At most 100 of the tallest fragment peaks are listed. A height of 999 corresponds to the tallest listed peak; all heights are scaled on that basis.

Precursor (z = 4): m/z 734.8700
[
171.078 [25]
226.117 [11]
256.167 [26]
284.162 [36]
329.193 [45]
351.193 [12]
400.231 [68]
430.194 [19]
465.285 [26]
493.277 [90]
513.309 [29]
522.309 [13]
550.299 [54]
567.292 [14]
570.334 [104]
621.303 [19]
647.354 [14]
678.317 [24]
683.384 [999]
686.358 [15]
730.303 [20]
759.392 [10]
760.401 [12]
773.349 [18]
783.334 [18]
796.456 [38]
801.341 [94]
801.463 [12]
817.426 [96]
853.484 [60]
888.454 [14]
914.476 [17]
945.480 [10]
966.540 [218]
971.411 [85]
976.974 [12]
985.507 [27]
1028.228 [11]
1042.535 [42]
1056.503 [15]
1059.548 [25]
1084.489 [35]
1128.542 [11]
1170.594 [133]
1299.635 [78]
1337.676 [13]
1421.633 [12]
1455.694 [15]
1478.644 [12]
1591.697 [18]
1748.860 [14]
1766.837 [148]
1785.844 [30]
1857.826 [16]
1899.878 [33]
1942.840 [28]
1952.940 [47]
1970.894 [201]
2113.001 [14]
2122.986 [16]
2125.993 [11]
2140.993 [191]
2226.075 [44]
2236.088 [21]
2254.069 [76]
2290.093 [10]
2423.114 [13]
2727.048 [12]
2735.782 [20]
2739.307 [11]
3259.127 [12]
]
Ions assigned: no assignments
Best match: no peptide assigned

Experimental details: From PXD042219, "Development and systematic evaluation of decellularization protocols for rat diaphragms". The sample is from Rattus norvegicus. The protease used was trypsin. The instrument was impact II.